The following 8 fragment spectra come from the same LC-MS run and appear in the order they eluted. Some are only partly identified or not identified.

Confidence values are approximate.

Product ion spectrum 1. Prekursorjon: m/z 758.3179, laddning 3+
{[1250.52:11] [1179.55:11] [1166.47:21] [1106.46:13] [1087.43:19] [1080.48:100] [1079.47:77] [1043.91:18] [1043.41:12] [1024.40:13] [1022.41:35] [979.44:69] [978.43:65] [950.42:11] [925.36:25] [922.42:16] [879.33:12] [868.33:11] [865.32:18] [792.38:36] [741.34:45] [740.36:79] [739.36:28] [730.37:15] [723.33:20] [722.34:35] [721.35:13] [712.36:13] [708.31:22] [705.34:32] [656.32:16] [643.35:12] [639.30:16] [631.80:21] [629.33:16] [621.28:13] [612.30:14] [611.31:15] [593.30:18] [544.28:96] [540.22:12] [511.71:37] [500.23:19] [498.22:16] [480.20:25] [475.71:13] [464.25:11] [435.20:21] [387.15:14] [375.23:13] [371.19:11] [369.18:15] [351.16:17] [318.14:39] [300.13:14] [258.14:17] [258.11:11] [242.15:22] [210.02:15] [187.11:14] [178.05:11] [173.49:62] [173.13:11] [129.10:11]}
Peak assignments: 129.10: y1-H2O, 187.11: b2, 258.14: y2-NH3, 435.20: y3, 511.71: y8 2+, 540.22: y9 2+, 621.28: y4, 708.31: y5, 865.32: b7, 868.33: y6, 925.36: y7, 1022.41: y8, 1043.41: y17 2+, 1043.91: y17 2+ M+1, 1106.46: b9, 1166.47: y10, 1250.52: b11
Suggested sequence: VSSC(+57.02)RDC(+57.02)IQSGPGC(+57.02)SWC(+57.02)QK selected as M+1 (high)
Molecular formula: C89H142N30O32S4; Share of listed intensity explained: 20%; Bonds covered: 10 of 18; Precursor neutral mass: 2271.932 Da (M+1 peak); Residues the ladder does not order: V1-S2, S3-C7, I8-Q9, C17-K19

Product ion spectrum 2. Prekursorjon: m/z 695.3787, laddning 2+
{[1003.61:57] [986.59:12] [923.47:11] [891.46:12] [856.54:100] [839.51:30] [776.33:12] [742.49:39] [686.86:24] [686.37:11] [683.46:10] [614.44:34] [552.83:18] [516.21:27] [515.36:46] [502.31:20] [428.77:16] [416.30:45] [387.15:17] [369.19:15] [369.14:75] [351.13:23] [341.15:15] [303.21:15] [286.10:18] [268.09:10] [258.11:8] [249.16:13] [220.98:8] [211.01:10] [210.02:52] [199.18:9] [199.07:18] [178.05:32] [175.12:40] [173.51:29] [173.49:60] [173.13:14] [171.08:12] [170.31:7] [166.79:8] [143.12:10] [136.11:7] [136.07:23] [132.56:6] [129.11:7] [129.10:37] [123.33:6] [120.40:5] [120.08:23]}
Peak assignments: 120.08: imm. F, 171.08: a2, 175.12: y1, 199.07: b2, 258.11: a3, 268.09: b3-H2O, 286.10: b3, 303.21: y2, 369.14: b4-H2O, 387.15: b4, 416.30: y3, 428.77: y7 2+, 502.31: y8 2+, 515.36: y4, 516.21: b5-H2O, 552.83: y9 2+, 614.44: y5, 686.37: prec-H2O 2+, 686.86: prec-NH3 2+, 742.49: y6, 776.33: b7, 839.51: y7-NH3, 856.54: y7, 986.59: y8-NH3, 1003.61: y8
Suggested sequence: TN(-17.03)STFNQVVLKR (medium)
Precursor neutral mass: 1388.743 Da

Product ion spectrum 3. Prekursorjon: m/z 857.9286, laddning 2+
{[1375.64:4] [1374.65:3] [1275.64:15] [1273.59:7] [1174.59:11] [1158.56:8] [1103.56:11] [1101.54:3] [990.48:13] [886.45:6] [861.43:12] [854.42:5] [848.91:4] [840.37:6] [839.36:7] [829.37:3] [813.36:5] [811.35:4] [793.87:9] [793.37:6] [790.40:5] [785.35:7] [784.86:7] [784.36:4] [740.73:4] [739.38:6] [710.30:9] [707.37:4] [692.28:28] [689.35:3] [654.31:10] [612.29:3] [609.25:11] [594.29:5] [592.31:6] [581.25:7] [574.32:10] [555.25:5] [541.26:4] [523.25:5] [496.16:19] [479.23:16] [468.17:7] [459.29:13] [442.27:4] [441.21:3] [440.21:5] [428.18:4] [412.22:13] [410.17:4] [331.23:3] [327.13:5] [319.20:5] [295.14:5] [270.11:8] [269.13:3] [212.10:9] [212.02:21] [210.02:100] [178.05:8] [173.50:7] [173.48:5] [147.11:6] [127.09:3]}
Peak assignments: 127.09: a2, 147.11: y1, 270.11: b3, 327.13: b4, 331.23: y3, 412.22: a5, 440.21: b5, 442.27: y4-NH3, 459.29: y4, 523.25: b6-H2O, 541.26: b6, 574.32: y5, 594.29: b7-H2O, 612.29: b7, 689.35: y6, 707.37: b8-H2O, 790.40: y7, 848.91: prec-H2O 2+, 854.42: b9, 861.43: y8, 990.48: y9, 1103.56: y10, 1174.59: y11, 1275.64: y12
Suggested sequence: GPDGLTALEATDN(+0.98)QAIK (high)
Molecular formula: C72H119N19O29; Share of listed intensity explained: 30%; Bonds covered: 13 of 16; Precursor neutral mass: 1713.843 Da; Residues the ladder does not order: G1-D3, A15-I16

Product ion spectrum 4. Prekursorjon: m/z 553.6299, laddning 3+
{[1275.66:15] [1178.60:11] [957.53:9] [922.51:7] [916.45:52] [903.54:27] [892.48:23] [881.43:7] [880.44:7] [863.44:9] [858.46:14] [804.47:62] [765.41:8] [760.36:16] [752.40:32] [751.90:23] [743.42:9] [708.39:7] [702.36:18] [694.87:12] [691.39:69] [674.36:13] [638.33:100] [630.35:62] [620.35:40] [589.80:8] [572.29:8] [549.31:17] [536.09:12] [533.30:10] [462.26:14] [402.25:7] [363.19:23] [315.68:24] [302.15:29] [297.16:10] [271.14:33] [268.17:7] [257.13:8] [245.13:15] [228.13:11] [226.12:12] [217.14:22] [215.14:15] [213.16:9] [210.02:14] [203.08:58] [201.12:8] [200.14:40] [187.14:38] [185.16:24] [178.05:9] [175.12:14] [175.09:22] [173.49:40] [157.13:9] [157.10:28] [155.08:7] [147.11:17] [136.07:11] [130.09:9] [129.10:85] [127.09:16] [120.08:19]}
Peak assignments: none
Suggested sequence: no reliable match
Precursor neutral mass: 1657.868 Da

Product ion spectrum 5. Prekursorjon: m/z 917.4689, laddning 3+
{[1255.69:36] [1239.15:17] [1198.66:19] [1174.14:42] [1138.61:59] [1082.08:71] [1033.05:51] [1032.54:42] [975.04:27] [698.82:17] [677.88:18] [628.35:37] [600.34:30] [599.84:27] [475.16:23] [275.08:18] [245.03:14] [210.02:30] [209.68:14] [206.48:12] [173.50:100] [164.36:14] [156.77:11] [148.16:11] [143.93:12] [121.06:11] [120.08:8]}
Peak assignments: 275.08: b3, 475.16: b5, 599.84: y10 2+, 600.34: y10 2+ M+1, 628.35: y11 2+, 677.88: y12 2+, 1032.54: y19 2+, 1082.08: y20 2+, 1138.61: y21 2+, 1174.14: y22 2+, 1198.66: y10, 1255.69: y11
Suggested sequence: GGC(+57.02)EAIVDTGTSLLVGPVEEVKELQK plus a sodium ion in place of a proton (+21.982 Da), site not determined (low)
Precursor neutral mass: 2749.385 Da

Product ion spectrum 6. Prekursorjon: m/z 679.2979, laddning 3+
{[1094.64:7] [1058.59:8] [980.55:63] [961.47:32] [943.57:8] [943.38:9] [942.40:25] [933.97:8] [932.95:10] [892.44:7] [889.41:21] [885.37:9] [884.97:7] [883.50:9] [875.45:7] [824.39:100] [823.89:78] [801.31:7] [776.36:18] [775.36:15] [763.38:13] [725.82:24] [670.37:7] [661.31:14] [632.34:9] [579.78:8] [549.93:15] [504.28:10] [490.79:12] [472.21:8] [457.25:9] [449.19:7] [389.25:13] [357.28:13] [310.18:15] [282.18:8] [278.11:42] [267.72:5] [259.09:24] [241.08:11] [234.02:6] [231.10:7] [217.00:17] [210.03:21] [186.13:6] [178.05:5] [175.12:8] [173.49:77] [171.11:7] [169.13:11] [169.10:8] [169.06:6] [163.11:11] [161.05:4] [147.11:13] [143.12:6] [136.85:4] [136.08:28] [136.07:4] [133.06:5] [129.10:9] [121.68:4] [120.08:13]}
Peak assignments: 136.08: imm. Y, 175.12: y1, 186.13: y3-H2O 2+, 231.10: a2, 241.08: b2-H2O, 259.09: b2, 389.25: y3, 449.19: y7-NH3 2+, 504.28: y4, 579.78: y9 2+, 632.34: y5, 661.31: y10 2+, 725.82: y11 2+, 763.38: y6, 775.36: y12 2+, 823.89: y13 2+, 824.39: y13 2+ M+1, 889.41: y14 2+
Suggested sequence: EEMPVEYMLEMQDITR with a sodium ion in place of a proton (+21.982 Da); the site is not settled (fairly high)
Precursor neutral mass: 2034.872 Da

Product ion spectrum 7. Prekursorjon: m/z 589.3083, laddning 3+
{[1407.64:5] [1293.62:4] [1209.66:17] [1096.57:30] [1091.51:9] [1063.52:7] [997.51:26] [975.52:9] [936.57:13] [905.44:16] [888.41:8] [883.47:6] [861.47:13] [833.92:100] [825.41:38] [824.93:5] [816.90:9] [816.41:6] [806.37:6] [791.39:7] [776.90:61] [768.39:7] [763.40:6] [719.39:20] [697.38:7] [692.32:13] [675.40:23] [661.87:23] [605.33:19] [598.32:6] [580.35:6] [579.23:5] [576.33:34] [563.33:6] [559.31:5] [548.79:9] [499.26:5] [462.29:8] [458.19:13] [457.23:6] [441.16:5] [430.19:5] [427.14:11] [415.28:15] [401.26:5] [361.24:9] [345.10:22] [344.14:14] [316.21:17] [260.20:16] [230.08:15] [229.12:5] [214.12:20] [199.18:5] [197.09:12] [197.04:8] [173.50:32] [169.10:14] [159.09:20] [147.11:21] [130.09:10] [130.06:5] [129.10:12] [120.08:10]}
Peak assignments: none
Suggested sequence: none found
Precursor neutral mass: 1764.903 Da

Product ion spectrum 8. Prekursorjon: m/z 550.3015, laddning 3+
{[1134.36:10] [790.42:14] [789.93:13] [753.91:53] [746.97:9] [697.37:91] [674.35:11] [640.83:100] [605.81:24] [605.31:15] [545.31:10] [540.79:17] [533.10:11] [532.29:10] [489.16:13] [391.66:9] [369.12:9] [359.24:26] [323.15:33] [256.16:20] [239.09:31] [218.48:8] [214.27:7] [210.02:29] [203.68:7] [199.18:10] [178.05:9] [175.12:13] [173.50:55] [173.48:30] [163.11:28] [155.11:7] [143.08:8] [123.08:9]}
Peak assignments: 143.08: b2, 175.12: y1, 256.16: b3, 359.24: y3, 540.79: y10 2+, 545.31: y5, 605.31: y11 2+, 640.83: y12 2+, 697.37: y13 2+, 753.91: y14 2+
Suggested sequence: AALLAELASLEADALR, carrying a sodium ion in place of a proton (+21.982 Da) at an undetermined site (fairly high)
Precursor neutral mass: 1647.883 Da

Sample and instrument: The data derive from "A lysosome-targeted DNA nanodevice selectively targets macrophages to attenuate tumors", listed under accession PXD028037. Derived from Mus musculus. The study asks why tumor-associated macrophages cross-present antigens poorly, linking this to hyperactive lysosomal cysteine protease activity, and tests a lysosome-targeted DNA nanodevice (E64-DNA) that inhibits these proteases in mouse tumor models. Proteomics compared whole-cell lysates of M1 and M2 bone marrow-derived macrophages and sorted M1-like and M2-like tumor-associated macrophages. Proteolysis: trypsin. MS instrument: Orbitrap Fusion Lumos | fragmentation: HCD.